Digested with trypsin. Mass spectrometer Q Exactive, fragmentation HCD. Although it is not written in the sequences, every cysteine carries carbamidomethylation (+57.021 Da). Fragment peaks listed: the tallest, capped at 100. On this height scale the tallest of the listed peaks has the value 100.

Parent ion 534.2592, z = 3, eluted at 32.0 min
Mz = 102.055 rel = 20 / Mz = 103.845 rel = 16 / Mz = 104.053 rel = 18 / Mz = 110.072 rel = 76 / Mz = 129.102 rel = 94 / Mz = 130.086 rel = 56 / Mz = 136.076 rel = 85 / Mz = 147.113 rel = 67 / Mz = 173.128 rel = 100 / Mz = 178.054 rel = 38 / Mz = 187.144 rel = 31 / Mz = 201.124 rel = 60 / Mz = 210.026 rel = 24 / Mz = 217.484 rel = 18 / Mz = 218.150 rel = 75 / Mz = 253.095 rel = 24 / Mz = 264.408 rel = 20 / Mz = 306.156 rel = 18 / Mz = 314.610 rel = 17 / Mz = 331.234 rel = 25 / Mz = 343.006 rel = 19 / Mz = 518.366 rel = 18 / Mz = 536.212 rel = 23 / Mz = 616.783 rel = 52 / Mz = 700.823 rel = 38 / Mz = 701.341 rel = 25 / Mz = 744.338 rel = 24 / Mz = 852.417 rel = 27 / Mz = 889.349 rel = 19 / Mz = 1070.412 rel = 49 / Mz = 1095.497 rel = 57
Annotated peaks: 173.128 a2, 129.102 y1-H2O, 136.076 immonium Y, 110.072 immonium H, 218.150 y2, 147.113 y1, 201.124 b2, 1095.497 y9, 130.086 y1-NH3, 616.783 y10++, 700.823 y12++, 852.417 y7, 331.234 y3, 744.338 y13++, 253.095 int(HD), 102.055 immonium E, 306.156 int(PAH)
Possible peptides:
- ISPAHDQNDYEIAK 99%
Share of listed intensity explained: 73%; Bonds covered: 8 of 13; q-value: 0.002; Order not fixed by the main ion series: P3-A4, D6-Q7, N8-E11